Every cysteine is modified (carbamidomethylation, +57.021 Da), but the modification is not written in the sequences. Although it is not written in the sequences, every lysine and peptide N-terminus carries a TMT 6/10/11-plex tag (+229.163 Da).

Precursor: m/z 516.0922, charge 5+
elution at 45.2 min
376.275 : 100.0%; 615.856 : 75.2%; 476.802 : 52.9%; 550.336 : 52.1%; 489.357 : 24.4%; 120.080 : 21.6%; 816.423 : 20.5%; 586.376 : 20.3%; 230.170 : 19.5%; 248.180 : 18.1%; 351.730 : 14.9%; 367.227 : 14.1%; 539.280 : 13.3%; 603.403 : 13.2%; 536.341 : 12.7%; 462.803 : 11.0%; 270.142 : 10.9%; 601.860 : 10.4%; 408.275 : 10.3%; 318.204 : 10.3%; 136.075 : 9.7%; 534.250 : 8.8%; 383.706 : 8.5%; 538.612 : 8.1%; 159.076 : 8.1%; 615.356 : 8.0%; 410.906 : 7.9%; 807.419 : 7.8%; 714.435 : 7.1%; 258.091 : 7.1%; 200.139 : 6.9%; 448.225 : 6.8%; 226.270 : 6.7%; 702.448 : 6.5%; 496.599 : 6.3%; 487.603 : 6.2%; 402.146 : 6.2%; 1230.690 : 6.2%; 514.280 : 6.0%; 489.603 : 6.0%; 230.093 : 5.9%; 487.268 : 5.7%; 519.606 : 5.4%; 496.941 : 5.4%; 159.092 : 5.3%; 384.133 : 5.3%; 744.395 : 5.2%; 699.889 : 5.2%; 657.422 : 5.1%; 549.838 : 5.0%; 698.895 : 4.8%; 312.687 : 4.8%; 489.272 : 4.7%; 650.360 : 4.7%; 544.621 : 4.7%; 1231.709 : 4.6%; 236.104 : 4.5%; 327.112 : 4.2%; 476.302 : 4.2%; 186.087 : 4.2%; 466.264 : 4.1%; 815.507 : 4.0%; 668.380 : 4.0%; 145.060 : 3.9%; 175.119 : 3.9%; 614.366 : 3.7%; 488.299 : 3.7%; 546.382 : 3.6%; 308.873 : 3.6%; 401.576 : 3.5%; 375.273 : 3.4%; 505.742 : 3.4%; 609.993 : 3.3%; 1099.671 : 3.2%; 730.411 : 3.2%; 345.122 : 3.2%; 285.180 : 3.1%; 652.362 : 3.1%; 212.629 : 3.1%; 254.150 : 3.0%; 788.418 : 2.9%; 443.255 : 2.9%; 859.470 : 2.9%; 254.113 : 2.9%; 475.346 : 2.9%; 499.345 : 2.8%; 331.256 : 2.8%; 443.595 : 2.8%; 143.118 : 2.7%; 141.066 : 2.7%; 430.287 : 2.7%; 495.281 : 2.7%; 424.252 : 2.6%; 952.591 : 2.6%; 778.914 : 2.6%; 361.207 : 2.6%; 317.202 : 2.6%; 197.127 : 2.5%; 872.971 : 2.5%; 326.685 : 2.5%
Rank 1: KDIHFMPCSGLTGANIK
ID confidence: about even
Lower-ranked matches: KDIHFMPCSGLTGANLK (about even)
Precursor neutral mass: 2575.425 Da
Fragment assignments, assuming the first:
m/z 120.080: immonium F
m/z 141.066: TG-H2O internal
m/z 145.060: SG internal
m/z 159.076: TG internal
m/z 186.087: AN internal
m/z 230.170: intact tag
m/z 258.091: PC internal
m/z 318.204: b4^3
m/z 327.112: PCS-H2O internal
m/z 345.122: PCS internal
m/z 351.730: b2^2
m/z 367.227: b5^3
m/z 376.275: y1
m/z 402.146: PCSG internal
m/z 408.275: b3^2
m/z 410.906: b6^3
m/z 443.255: b7^3
m/z 476.802: b4^2
m/z 489.357: y2
m/z 496.599: b8^3
m/z 544.621: b10^3
m/z 550.336: b5^2
m/z 586.376: y3-NH3
m/z 603.403: y3
m/z 615.856: b6^2
m/z 657.422: y4-NH3
m/z 702.448: b2
m/z 714.435: y5-NH3
m/z 744.395: b8^2
m/z 778.914: b9-H2O^2
m/z 807.419: b10-H2O^2
m/z 816.423: b10^2
m/z 872.971: b11^2
m/z 952.591: b4
m/z 1099.671: b5
m/z 1230.690: b6

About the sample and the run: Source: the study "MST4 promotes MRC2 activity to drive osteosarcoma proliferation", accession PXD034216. The sample analysed here came from Homo sapiens. Sample conditions: strain: SaOS-2; material: osteosarcoma cells; tmt mix: MST4 overexpression and empty vector control, three replicates each. The enzyme used for digestion was trypsin. The instrument in this experiment was Orbitrap Fusion; ions were fragmented by HCD.